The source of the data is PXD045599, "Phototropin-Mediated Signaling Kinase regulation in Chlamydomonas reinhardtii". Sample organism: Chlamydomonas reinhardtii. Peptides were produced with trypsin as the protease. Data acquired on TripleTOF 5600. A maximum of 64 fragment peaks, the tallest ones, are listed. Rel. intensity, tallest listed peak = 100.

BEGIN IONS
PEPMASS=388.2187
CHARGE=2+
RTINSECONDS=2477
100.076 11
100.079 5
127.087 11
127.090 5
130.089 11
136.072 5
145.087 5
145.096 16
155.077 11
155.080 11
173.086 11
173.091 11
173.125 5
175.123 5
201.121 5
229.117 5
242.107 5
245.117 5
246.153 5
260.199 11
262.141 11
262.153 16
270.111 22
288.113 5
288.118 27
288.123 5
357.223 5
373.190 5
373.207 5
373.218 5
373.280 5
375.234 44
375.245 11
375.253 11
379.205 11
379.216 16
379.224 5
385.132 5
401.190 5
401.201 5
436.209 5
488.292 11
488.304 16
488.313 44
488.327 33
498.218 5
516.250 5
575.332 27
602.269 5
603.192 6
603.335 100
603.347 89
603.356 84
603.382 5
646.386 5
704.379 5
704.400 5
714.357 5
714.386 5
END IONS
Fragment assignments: y(2) +SR (262.15), y(3) +I (375.23), y(4) +I (488.31), y(5) +D (603.35), y(6) +T (704.40), b(2) +AT (173.09), b(3) +D (288.12), b(4) +I (401.20), y(3)-H2O (357.22), b(2)-H2O (155.08), b(3)-H2O (270.11), a(2) (145.10), a(4) (373.21), precursor-H2O++ (379.22)
Candidates, best first:
- ATDIISR (secure, 98%)
Chemical formula: C32H58N10O12; Monoisotopic mass: 774.4236 Da; Precursor error: -0.9 ppm; Share of listed intensity explained: 37%; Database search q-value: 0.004; Source protein: Photosystem I reaction center subunit VI, chloroplastic (PSAH, P13352); Residues: 73-79; Specificity: one end was not made by the enzyme; Residues whose order the peaks leave open: S6-R7